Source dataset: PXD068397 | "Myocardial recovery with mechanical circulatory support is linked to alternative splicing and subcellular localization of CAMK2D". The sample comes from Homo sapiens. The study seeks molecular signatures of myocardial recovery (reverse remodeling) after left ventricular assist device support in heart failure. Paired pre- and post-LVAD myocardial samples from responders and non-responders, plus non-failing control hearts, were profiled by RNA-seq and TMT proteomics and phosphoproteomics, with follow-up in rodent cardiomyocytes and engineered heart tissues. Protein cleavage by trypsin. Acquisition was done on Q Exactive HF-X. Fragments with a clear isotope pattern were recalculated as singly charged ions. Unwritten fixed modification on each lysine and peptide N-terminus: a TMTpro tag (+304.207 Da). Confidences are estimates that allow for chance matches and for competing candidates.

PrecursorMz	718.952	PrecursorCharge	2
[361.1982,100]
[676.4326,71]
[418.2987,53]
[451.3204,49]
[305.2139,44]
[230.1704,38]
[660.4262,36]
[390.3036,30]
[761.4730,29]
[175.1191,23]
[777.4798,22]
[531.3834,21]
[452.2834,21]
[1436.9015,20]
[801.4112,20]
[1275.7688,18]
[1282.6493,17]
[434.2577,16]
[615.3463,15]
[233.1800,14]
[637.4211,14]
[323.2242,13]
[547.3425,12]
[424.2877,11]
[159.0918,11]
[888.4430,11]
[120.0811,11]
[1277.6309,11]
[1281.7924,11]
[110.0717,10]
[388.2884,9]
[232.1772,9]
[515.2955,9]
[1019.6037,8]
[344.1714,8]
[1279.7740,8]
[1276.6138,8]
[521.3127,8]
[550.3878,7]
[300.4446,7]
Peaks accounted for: y1 = 451.3204; y3 = 676.4326; y4 = 777.4798; y6 = 1019.6037; b1 = 418.2987; b2 = 531.3834; b3 = 660.4262; b4 = 761.4730; a1 = 390.3036; precursor = 1436.9015; intact tag = 305.2139
Candidate sequences: {"ILETPQK": 0.98}
Modifications: only the fixed ones; Elemental formula: C53[13C]14H115N11[15N]4O18; Backbone bonds with an ion: 5 of 6; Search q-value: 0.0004; Observed mass: 1435.889 Da; Stretches of unproven order: P5-Q6